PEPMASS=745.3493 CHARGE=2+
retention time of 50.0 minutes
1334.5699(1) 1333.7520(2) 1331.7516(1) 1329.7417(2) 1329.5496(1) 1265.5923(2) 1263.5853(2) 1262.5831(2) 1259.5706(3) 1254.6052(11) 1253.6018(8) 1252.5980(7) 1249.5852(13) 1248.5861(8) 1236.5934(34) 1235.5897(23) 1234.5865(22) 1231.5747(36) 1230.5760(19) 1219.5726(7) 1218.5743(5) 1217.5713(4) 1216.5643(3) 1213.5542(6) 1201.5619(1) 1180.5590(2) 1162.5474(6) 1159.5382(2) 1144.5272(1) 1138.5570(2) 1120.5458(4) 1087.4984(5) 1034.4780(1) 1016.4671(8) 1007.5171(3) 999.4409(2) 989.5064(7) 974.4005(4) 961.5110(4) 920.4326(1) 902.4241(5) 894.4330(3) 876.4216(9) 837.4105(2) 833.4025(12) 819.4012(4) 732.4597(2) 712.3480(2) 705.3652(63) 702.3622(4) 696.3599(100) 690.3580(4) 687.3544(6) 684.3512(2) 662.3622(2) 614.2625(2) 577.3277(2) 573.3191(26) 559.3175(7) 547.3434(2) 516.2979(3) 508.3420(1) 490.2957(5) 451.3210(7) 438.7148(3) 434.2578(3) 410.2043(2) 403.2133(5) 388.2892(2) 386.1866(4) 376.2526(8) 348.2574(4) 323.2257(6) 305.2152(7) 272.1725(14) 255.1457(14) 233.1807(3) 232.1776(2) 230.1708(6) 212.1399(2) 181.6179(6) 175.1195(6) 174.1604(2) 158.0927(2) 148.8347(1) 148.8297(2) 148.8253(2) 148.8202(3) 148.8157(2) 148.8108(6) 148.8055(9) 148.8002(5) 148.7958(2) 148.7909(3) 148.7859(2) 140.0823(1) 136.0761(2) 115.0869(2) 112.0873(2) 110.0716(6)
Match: (+304.21)-ANS(+79.97)MEGLMPR, firm
Modified residues: a TMTpro tag on the N-terminus and phosphorylation on S3 | Calculated mass: 1488.6791 Da | Intensity explained: 38% | Bond coverage: 9 of 9 | Protein match: Adenylate cyclase type 6 (Adcy6, Q01341) | Residues: 571-580 | Organism: Mus musculus | Observed mass: 1488.684 Da
Peak labels: 112.0873 is imm R-NH3 | 158.0927 is y1-NH3 | 175.1195 is y1 | 255.1457 is y2-NH3 | 272.1725 is y2 | 305.2152 is cleaved tag | 348.2574 is a1 | 376.2526 is b1 | 386.1866 is y3-NH3 | 403.2133 is y3 | 490.2957 is b2 | 516.2979 is y4 | 559.3175 is b3-H3PO4 | 573.3191 is y5 | 684.3512 is y6-H2O | 690.3580 is b4-H3PO4 | 696.3599 is p-H3PO4^2 | 702.3622 is y6 | 819.4012 is b5-H3PO4 | 833.4025 is y7 | 876.4216 is b6-H3PO4 | 902.4241 is y8-H3PO4 | 974.4005 is b6 | 989.5064 is b7-H3PO4 | 1016.4671 is y9-H3PO4 | 1120.5458 is b8-H3PO4

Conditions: The sample material stems from Mus musculus. Sample conditions: strain: C57BL/6J; material: substantia nigra; extract: phosphopeptide enrichment (Fe-NTA); method: TMTpro multiplex, Orbitrap LC-MS/MS; mixed conditions: alpha-synuclein monomer or preformed fibril injection, normoxia (21% oxygen) or hypoxia (11% oxygen). Digestion protease: trypsin. Peptides were fragmented with HCD.